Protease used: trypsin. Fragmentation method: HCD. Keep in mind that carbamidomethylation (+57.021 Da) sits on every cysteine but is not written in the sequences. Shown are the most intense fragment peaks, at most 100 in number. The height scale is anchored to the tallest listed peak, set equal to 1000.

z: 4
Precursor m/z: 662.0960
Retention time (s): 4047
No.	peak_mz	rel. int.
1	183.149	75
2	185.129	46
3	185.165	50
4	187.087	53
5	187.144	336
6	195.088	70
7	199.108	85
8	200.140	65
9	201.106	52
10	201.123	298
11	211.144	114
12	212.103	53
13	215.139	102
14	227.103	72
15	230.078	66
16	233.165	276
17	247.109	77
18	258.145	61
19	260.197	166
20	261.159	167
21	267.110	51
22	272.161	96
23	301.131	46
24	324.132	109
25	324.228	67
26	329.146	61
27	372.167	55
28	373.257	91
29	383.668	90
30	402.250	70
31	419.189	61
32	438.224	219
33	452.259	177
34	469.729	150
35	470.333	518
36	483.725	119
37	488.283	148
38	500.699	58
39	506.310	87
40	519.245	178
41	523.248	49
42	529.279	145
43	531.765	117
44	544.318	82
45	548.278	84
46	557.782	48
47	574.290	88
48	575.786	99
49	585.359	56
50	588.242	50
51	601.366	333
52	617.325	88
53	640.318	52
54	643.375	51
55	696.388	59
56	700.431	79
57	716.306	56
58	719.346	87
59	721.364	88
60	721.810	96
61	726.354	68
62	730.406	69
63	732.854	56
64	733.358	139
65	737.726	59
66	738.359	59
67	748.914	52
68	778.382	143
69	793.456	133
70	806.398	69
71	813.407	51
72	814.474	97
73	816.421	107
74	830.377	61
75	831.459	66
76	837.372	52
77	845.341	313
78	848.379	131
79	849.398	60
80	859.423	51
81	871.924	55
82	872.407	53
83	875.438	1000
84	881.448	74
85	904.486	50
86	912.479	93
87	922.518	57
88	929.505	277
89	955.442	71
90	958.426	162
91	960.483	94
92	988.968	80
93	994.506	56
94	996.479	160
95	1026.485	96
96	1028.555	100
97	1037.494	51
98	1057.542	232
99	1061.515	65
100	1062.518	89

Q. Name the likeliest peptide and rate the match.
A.
1. TVAYHEAGHAIAGWFLQHADPLLK - firm, 99%

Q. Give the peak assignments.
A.
* 187.144 = y(3)++
* 201.123 = b(2)
* 260.197 = y(2)
* 272.161 = b(3)
* 324.132 = HAD internal
* 324.228 = PLL internal
* 372.167 = AYH internal
* 452.259 = y(8)-H2O++
* 470.333 = y(4)
* 483.725 = b(9)++
* 519.245 = b(10)++
* 575.786 = b(11)++
* 585.359 = y(5)
* 732.854 = b(14)++
* 737.726 = y(20)+++
* 793.456 = y(7)
* 806.398 = b(15)++
* 831.459 = y(15)-H2O++
* 904.486 = y(8)-NH3
* 1028.555 = y(19)-H2O++
* 1037.494 = b(10)
Apparently also in the isolation window: FLWPGFGDNIR (2+), giving b(2) 261.159, y(6) 721.364, y(7) 778.382, y(8) 875.438, y(9) 1061.515